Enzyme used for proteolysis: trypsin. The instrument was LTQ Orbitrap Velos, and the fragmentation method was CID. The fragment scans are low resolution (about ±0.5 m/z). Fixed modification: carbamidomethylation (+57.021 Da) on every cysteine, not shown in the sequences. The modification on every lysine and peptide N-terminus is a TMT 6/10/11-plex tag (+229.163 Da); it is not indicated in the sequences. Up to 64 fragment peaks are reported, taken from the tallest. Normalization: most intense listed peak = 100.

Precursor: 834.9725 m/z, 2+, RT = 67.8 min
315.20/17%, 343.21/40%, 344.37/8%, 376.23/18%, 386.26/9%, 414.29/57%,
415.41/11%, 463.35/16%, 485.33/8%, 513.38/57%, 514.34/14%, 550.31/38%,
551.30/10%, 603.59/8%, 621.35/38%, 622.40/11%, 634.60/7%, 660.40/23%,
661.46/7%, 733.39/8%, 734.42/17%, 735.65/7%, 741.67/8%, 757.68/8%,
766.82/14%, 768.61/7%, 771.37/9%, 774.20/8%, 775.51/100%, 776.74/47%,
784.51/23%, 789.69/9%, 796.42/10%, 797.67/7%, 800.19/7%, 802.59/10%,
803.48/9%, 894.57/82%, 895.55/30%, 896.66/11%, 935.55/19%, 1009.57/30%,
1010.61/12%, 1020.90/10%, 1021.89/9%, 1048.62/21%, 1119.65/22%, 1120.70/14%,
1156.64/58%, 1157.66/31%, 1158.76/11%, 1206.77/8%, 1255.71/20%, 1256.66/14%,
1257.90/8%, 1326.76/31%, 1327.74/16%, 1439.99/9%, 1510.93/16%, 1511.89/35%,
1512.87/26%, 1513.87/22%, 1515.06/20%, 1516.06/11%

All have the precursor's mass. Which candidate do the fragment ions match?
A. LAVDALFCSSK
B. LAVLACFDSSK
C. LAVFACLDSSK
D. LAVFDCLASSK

Answer: D
b and y ions matched to peaks: 12 for A, 11 for B, 13 for C and 19 for D.

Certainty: high, 99%
Peak labels: 315.20 -> a1, 343.21 -> b1, 376.23 -> y1, 386.26 -> a2, 414.29 -> b2, 415.41 -> b2+i, 463.35 -> y2, 485.33 -> a3, 513.38 -> b3, 514.34 -> b3+i, 550.31 -> y3, 551.30 -> y3+i, 621.35 -> y4, 622.40 -> y4+i, 660.40 -> b4, 661.46 -> b4+i, 734.42 -> y5, 775.51 -> b5, 894.57 -> y6, 895.55 -> y6+i, 935.55 -> b6, 1009.57 -> y7, 1010.61 -> y7+i, 1048.62 -> b7, 1119.65 -> b8, 1120.70 -> b8+i, 1156.64 -> y8, 1157.66 -> y8+i, 1206.77 -> b9, 1255.71 -> y9, 1256.66 -> y9+i, 1326.76 -> y10, 1327.74 -> y10+i